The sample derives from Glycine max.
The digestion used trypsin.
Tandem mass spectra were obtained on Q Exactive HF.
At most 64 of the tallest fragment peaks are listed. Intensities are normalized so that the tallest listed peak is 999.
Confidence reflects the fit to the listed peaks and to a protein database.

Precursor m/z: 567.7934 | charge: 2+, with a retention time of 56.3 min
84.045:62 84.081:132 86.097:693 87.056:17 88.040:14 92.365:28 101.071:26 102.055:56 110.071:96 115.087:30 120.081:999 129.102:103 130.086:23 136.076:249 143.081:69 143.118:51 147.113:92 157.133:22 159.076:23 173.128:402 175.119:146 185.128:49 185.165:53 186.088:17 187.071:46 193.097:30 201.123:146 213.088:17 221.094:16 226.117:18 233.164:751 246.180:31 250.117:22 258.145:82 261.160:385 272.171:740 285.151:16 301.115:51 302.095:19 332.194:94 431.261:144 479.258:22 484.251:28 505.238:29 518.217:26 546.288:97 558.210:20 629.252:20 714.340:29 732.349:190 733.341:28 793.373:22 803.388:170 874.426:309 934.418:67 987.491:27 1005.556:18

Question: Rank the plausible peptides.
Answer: FLAAGEDGQVK
Chance of being right: 99%
Competing matches: none

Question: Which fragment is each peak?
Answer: y1 at 147.11, y2 at 246.18, y4 at 431.26, y5 at 546.29, y7 at 732.35, y8 at 803.39, y9 at 874.43, b2 at 261.16, b3 at 332.19, y1-H2O at 129.10, y1-NH3 at 130.09, y7-H2O at 714.34, a2 at 233.16, internal AA-CO at 115.09, internal AA at 143.08, internal LA-CO at 157.13, internal GE-CO at 159.08, internal LA at 185.13, internal GQ at 186.09, internal GE at 187.07, internal DGQ at 301.12, E-H2O immonium at 84.05, K-NH3 immonium at 84.08, L/I immonium at 86.10, D immonium at 88.04, Q immonium at 101.07, E immonium at 102.06, F immonium at 120.08

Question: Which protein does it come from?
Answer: CTLH domain-containing protein (LOC100793575, I1NJ39), residues 602 to 612; the same sequence is also encoded elsewhere (other genes: 2).

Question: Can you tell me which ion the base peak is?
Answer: Identity of m/z 120.081: F immonium - the immonium ion of phenylalanine.

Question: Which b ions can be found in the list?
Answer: b2 and b3.

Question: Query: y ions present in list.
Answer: y1, y2, y4, y5, y7, y8 and y9.